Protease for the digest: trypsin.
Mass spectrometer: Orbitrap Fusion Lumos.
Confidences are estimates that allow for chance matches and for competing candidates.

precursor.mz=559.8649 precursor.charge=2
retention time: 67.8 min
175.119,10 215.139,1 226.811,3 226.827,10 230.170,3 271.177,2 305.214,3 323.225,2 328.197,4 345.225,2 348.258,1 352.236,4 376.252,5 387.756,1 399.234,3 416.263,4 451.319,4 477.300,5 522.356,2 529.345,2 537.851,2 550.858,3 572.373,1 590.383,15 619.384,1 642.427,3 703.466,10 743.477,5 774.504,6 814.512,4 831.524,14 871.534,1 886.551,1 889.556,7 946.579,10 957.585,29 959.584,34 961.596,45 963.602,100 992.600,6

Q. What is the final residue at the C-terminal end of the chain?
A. Arginine, symbol R.

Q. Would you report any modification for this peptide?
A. Yes, it bears a TMTpro tag on the N-terminus.

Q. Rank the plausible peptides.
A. (tmtpro)-ATLLAGIR (confidence 99%)

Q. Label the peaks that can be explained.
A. {"175.119": "y1", "345.225": "y3", "416.263": "y4", "529.345": "y5", "642.427": "y6", "743.477": "y7", "376.252": "b1", "477.300": "b2", "590.383": "b3", "703.466": "b4", "774.504": "b5", "831.524": "b6", "271.177": "y2-NH3", "328.197": "y3-NH3", "399.234": "y4-NH3", "572.373": "b3-H2O", "348.258": "a1", "550.858": "p-H2O++", "305.214": "tag ion"}

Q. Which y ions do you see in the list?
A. y1, y3, y4, y5, y6 and y7.